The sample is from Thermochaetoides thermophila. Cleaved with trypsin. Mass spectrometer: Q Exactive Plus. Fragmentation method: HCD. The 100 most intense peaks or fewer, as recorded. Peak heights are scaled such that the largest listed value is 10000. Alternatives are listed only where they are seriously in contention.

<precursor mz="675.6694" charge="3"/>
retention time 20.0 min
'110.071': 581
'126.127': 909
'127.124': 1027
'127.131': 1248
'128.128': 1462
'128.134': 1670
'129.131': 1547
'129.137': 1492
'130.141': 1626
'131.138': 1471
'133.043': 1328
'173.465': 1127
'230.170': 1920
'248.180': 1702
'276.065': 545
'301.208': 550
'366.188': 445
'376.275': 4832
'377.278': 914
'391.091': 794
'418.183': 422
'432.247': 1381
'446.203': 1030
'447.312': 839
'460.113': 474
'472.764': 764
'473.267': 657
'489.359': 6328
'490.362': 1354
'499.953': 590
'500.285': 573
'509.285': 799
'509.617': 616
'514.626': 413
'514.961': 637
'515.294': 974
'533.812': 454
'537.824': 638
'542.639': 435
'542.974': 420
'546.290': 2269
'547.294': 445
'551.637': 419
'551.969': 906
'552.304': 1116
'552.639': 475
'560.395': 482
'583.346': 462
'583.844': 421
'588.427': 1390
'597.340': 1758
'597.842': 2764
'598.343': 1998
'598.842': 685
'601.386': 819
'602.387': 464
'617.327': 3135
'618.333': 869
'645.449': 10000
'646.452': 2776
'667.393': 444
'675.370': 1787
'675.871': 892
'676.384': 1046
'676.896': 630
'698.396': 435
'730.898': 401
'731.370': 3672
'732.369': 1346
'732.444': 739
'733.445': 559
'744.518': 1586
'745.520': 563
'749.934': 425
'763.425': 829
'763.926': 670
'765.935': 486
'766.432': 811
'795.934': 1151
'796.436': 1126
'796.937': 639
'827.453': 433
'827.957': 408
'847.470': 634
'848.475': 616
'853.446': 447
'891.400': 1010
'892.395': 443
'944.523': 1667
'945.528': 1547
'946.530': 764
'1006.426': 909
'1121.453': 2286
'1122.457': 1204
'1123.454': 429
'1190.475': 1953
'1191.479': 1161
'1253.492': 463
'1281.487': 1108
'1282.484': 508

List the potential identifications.
(tmt)-AMNANC(cam)DDC(cam)VGVLK(tmt) (99%)

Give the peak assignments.
  126.127 reporter ion
  127.124 reporter ion
  127.131 reporter ion
  128.128 reporter ion
  128.134 reporter ion
  129.131 reporter ion
  129.137 reporter ion
  130.141 reporter ion
  131.138 reporter ion
  133.043 imm(C(cam))
  230.170 cleaved tag
  276.065 int. C(cam)D
  301.208 b1
  376.275 y1
  377.278 y1 M+1
  391.091 int. C(cam)DD
  432.247 b2
  489.359 y2
  490.362 y2 M+1
  546.290 b3
  547.294 b3 M+1
  588.427 y3
  617.327 b4
  618.333 b4 M+1
  645.449 y4
  646.452 y4 M+1
  731.370 b5
  732.369 b5 M+1
  744.518 y5
  745.520 y5 M+1
  891.400 b6
  892.395 b6 M+1
  1006.426 b7
  1121.453 b8
  1122.457 b8 M+1
  1123.454 b8 M+2
  1253.492 a9
  1281.487 b9
  1282.484 b9 M+1

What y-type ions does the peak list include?
y1, y2, y3, y4 and y5.

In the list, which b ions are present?
b1, b2, b3, b4, b5, b6, b7, b8 and b9.

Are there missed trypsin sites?
Missed cleavages: none.

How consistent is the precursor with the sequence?
Calculated m/z 675.6704 implies an error of -1.5 ppm.